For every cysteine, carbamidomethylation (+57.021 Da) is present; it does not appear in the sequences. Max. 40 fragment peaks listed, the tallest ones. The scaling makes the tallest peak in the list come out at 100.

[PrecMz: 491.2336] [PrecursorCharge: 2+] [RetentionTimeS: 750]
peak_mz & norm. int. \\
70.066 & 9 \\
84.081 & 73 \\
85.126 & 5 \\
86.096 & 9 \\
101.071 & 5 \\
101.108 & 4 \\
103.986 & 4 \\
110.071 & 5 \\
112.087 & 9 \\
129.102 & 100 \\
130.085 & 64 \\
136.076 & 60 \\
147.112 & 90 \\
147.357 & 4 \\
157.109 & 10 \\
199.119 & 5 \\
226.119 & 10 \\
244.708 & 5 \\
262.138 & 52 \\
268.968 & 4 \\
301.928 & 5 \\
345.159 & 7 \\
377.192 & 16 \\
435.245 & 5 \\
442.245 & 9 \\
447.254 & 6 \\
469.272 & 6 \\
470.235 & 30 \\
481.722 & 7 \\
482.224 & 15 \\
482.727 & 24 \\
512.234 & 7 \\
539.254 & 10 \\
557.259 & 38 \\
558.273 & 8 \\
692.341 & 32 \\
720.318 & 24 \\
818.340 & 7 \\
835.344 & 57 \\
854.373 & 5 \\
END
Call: RSPESYDK
Confidence: 99%
PTMs: none | Formula: C41H64N12O16 | Mass error: -3.7 ppm | Precursor neutral mass: 980.453 Da
Marked peaks:
- imm. P, 70.07
- imm. K-NH3, 84.08
- imm. K, 101.11
- imm. R-NH3, 112.09
- y1-H2O, 129.10
- y1-NH3, 130.09
- imm. Y, 136.08
- y1, 147.11
- y2, 262.14
- b4, 470.24
- prec-H2O++, 482.22
- prec-NH3++, 482.73
- y4, 512.23
- b5-H2O, 539.25
- b5, 557.26
- b6, 720.32
- b7-NH3, 818.34
- b7, 835.34

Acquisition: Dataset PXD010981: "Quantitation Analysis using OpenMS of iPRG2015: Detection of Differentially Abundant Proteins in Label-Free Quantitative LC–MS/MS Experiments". The sample originates from Saccharomyces cerevisiae. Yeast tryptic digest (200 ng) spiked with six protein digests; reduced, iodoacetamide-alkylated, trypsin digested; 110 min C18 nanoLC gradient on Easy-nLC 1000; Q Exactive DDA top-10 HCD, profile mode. Digestion was done with trypsin. Instrument: Q Exactive (fragmentation by HCD).